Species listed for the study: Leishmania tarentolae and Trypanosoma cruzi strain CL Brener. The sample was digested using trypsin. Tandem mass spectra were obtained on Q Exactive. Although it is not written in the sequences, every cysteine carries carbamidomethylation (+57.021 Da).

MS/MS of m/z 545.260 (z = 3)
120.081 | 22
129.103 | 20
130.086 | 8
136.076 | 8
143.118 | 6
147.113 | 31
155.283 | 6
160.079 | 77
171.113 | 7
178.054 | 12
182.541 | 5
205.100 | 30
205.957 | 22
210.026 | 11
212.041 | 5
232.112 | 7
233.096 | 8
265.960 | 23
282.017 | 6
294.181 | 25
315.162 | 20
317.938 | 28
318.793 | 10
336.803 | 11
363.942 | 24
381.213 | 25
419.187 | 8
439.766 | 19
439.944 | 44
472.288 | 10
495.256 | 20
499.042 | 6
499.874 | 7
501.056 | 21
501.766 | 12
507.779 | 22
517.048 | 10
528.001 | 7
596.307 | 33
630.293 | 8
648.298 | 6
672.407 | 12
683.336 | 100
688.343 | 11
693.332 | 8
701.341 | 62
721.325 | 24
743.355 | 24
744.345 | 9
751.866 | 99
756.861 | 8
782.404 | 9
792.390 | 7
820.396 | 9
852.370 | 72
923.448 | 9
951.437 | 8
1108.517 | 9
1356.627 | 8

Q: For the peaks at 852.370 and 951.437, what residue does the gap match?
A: With a residue mass of 99.068, valine (V) matches the gap of 99.067.

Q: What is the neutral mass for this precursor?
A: That works out to 1632.758 Da: (m/z − 1.00728) × 3.

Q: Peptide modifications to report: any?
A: Negative.

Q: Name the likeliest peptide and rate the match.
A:
1) MTYREGNVSTNSFK - 0.99

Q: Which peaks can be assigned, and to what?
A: 683.336: y6, 751.866: y13++, 852.370: b7, 701.341: y12++, 596.307: y5, 147.113: y1, 205.100: a2, 294.181: y2, 381.213: y3, 743.355: y13-NH3++, 120.081: immonium F, 129.103: y1-H2O, 495.256: y4, 782.404: y7, 130.086: y1-NH3, 233.096: b2, 951.437: b8, 136.076: immonium Y

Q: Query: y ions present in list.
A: y1, y2, y3, y4, y5, y6, y7, y12 and y13.

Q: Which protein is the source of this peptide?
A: NIPSNAP domain-containing protein (Tc00.1047053506337.50, Q4DKY3, Trypanosoma cruzi), residues 110 to 123 (not unique: other genes encoding it, 1).

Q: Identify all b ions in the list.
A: b2, b7 and b8.

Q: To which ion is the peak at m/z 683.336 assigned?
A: m/z 683.336 is identified as y6, representing the last 6 residues (STNSFK), charge 1+.